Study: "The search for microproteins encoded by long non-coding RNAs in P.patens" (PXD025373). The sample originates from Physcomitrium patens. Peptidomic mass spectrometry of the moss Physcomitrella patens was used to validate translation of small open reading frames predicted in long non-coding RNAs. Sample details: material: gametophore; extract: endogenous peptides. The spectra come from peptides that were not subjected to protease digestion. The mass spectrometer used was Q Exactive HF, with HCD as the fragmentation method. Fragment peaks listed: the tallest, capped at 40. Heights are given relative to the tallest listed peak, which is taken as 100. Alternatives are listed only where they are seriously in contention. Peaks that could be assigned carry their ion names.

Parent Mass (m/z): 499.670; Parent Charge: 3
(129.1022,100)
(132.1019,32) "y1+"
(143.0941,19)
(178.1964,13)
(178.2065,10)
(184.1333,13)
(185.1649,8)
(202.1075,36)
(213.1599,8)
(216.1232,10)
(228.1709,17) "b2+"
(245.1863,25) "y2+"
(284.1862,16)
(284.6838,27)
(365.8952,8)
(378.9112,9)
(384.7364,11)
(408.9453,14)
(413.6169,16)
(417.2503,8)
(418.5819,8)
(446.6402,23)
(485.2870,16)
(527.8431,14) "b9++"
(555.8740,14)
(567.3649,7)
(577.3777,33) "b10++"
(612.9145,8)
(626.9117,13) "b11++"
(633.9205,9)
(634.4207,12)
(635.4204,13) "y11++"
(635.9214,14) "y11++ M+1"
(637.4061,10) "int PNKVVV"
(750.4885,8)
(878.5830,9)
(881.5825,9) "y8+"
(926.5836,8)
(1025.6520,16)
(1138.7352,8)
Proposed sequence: VKFLKPNKVVVLL, 0.99
Modified residues: none
Calculated mass: 1495.9854 Da
Backbone bonds with an ion: 6 of 12
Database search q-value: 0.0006
Precursor neutral mass: 1495.988 Da
Stretches of unproven order: V1-K2, F3-K5, P6-V9